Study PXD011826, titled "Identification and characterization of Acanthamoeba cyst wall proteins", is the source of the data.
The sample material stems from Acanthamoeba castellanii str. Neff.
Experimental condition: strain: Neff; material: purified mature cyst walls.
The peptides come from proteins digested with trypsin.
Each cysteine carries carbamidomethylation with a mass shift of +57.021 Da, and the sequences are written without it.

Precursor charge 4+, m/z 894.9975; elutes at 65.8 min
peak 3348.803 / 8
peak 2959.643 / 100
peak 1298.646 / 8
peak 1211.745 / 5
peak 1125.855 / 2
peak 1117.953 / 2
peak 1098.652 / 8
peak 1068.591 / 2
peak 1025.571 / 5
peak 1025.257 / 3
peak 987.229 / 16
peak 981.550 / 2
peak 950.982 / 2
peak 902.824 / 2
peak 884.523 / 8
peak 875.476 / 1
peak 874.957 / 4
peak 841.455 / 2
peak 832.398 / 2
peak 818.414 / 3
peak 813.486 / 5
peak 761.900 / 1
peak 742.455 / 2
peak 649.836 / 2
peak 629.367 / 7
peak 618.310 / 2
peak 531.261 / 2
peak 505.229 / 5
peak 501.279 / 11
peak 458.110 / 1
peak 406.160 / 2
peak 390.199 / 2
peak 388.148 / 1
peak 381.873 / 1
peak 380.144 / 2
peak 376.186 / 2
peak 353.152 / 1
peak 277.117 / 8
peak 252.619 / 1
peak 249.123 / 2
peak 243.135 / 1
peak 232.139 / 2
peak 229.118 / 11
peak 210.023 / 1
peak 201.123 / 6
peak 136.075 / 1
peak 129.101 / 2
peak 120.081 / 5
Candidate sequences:
1. VEFELPGVPREDISLTIQDNILTLAALKPQTR, probability 0.90
Chemical formula: C160H266N42O50; Monoisotopic mass: 3575.9563 Da; Bonds covered: 12 of 31; Protein match: Hsp20/alpha crystallin superfamily protein (ACA1_209250, L8GZP5); Protein positions: 285-316; Order not shown by the fragments: V1-E2, P6-L15, T16-I21, T23-L24, P29-R32
Peak identities: 2959.643: y27; 987.229: y27 3+; 501.279: y4; 229.118: b2; 1098.652: y10; 277.117: internal-EF; 884.523: y8; 3348.803: y30; 629.367: y5; 201.123: a2; 505.229: b4; 120.081: imm. F; 813.486: y7; 1211.745: y11; 376.186: b3; 406.160: internal-EFE; 390.199: internal-FEL; 841.455: b15 2+; 742.455: y6; 618.310: b5; 249.123: internal-EF-CO; 388.148: internal-EFE-H2O; 243.135: internal-EL